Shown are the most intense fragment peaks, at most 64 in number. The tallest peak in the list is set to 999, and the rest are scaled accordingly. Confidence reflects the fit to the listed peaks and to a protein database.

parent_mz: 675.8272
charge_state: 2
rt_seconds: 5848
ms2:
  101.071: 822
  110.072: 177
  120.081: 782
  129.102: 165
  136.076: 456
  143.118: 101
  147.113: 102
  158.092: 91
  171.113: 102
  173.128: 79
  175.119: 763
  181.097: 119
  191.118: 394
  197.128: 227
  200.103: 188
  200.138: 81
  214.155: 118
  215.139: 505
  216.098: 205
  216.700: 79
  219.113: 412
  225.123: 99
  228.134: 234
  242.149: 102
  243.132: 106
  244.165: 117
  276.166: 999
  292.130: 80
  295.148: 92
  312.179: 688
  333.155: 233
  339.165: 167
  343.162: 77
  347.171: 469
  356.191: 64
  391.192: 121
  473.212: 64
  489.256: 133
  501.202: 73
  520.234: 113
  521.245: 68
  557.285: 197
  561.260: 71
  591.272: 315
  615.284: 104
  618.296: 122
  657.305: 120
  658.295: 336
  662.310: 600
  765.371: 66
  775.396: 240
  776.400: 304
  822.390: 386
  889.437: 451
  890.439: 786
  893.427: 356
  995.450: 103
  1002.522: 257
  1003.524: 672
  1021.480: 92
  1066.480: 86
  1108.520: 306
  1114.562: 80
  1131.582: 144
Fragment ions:
175.119 → y_1
489.256 → y_3
618.296 → y_4
765.371 → y_5
822.390 → y_6
893.427 → y_7
1021.480 → y_8
1108.520 → y_9
243.132 → b_2
158.092 → y_1-NH3
225.123 → b_2-H2O
215.139 → a_2
101.071 → Q immonium
120.081 → F immonium
Top candidate: EISQAGFEWQR, probability 0.99
Molecular formula: C60H87N17O19; Calculated mass: 1349.6364 Da; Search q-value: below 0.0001; From protein: Isoform 3 of Microtubule-associated protein 4 (MAP4, P27816-3); Location: 33-43; Residues whose order the peaks leave open: E1-I2, W9-Q10

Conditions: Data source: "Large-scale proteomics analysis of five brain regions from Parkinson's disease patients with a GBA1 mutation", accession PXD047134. Sample species: Homo sapiens. Sample details: material: brain tissue; clinical group: idiopathic Parkinson's disease. Proteolysis was carried out with trypsin. How were the spectra acquired? On Q Exactive HF, using HCD.